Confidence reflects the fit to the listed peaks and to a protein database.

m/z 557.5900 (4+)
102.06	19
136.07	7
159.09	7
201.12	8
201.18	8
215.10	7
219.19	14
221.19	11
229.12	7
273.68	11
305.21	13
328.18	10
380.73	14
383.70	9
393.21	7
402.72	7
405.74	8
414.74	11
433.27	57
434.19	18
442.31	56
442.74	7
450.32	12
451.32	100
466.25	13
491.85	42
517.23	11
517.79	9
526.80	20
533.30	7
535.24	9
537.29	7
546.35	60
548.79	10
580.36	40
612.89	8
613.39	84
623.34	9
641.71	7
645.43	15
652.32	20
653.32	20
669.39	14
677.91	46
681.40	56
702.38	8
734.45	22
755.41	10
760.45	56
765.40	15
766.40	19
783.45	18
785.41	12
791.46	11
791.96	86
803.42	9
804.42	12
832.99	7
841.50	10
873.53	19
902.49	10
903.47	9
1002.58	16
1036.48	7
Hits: {"(itraq8)-QIVDLENEVK(itraq8)K(itraq8)": 0.99}
Precursor mass error: -1.9 ppm | Intensity explained: 59% | Protein match: Calponin-homology (CH) domain-containing protein (PHATRDRAFT_45285, B7FX51) | Protein positions: 327-337 | Measured neutral mass: 2226.331 Da | Order not shown by the fragments: N7-E8
Interpreted peaks: y1 451.32, y2^2+ 442.31, y3^2+ 491.85, y5^2+ 613.39, y6^2+ 677.91, y7^2+ 734.45, y8^2+ 791.96, y9^2+ 841.50, b1 433.27, b2 546.35, b3 645.43, b4 760.45, b5 873.53, b6 1002.58, y6-NH3^2+ 669.39, y8-NH3^2+ 783.45, y9-NH3^2+ 832.99, internal DL-CO 201.12, internal VD 215.10, internal DL 229.12, internal IVD 328.18, imm(E) 102.06

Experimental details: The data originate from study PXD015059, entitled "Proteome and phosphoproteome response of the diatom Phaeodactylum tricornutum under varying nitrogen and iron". Sampled organism(s): Phaeodactylum tricornutum. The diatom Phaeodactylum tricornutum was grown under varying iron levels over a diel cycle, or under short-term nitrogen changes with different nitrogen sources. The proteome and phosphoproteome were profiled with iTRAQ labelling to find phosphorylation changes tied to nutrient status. Experimental condition: material: cells. Protease for the digest: trypsin. These spectra were measured on LTQ Orbitrap Velos.